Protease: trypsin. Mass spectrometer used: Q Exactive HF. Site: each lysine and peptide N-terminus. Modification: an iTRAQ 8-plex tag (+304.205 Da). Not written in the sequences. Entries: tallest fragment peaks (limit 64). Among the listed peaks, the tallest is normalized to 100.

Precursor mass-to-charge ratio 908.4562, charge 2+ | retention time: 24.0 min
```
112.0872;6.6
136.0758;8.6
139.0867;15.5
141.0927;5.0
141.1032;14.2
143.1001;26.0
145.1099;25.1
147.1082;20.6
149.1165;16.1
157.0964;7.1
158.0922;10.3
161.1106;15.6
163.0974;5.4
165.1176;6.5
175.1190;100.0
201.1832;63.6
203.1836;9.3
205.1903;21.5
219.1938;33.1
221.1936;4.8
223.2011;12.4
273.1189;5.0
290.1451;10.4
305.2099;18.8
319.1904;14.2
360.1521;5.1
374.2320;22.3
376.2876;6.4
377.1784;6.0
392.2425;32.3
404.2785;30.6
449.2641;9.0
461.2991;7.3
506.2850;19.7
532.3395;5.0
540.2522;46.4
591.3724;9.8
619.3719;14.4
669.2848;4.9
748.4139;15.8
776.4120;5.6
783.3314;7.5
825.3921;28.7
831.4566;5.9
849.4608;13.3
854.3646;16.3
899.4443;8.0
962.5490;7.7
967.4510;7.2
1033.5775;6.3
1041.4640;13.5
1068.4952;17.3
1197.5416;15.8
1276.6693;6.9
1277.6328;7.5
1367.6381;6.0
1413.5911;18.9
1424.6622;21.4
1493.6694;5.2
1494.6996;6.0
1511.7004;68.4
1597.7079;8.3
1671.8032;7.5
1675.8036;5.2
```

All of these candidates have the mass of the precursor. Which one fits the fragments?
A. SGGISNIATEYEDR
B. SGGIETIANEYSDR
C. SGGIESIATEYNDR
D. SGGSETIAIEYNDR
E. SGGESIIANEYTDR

B fits best. Counting the matched b and y ions gives 9 for A, 20 for B, 11 for C, 7 for D and 7 for E.

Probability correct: 0.99
Fragment ions:
  175.12 y1
  290.15 y2
  377.18 y3
  669.28 y5
  783.33 y6
  854.36 y7
  967.45 y8
  1068.50 y9
  1197.54 y10
  1367.64 y12
  1424.66 y13
  392.24 b1
  449.26 b2
  506.29 b3
  619.37 b4
  748.41 b5
  849.46 b6
  962.55 b7
  1033.58 b8
  1276.67 b10
  158.09 y1-NH3
  273.12 y2-NH3
  360.15 y3-NH3
  831.46 b6-H2O
  591.37 a4
  899.44 parent-H2O(2+)
  112.09 imm. R-NH3
  136.08 imm. Y
  305.21 cleaved tag
Another precursor seems to contribute: VGAEDTDGIDMAYR, charge 2, m/z 908.94; its peaks: b2 461.30, b3 532.34, b5 776.41, y7 825.39, y9 1041.46, y13 1413.59